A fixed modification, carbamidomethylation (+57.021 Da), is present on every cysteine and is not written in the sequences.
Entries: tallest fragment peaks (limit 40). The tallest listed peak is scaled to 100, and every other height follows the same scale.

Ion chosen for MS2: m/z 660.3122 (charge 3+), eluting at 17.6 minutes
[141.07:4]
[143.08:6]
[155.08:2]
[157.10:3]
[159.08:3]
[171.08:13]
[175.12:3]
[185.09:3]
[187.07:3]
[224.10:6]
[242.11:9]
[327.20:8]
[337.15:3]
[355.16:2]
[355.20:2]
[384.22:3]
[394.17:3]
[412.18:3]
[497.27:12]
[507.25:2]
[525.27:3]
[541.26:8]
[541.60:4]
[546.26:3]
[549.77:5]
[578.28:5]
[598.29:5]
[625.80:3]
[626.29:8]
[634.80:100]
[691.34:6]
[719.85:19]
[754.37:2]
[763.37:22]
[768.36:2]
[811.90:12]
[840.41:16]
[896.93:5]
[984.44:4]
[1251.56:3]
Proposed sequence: GEP(+15.99)GPSGLP(+15.99)GPP(+15.99)GERGGP(+15.99)GSR
Confidence in the match: 75%
Other contenders: another sequence or form (25%)
Observed mass: 1977.915 Da
Peak labels: 175.12 = y1 | 546.26 = y6 | 549.77 = y11(2+) | 578.28 = y12(2+) | 634.80 = y13(2+) | 691.34 = y14(2+) | 719.85 = y15(2+) | 763.37 = y16(2+) | 811.90 = y17(2+) | 840.41 = y18(2+) | 896.93 = y19(2+) | 598.29 = y19(3+) | 187.07 = b2 | 984.44 = y10-NH3 | 541.26 = y11-NH3(2+) | 1251.56 = y13-NH3 | 625.80 = y13-H2O(2+) | 626.29 = y13-NH3(2+) | 754.37 = y16-H2O(2+) | 159.08 = a2 | 143.08 = internal P(+15.99)G-CO | 155.08 = internal GP | 157.10 = internal PS-CO | 171.08 = internal P(+15.99)G | 185.09 = internal PS | 224.10 = internal GPS-H2O | 242.11 = internal GPS | 355.16 = internal P(+15.99)GPS | 355.20 = internal PSGL | 525.27 = internal P(+15.99)GPSGL

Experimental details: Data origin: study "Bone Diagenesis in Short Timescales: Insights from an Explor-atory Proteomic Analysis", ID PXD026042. Sample origin: Rattus rattus. Proteins were proteolysed with trypsin. The mass spectrometer was Q Exactive HF.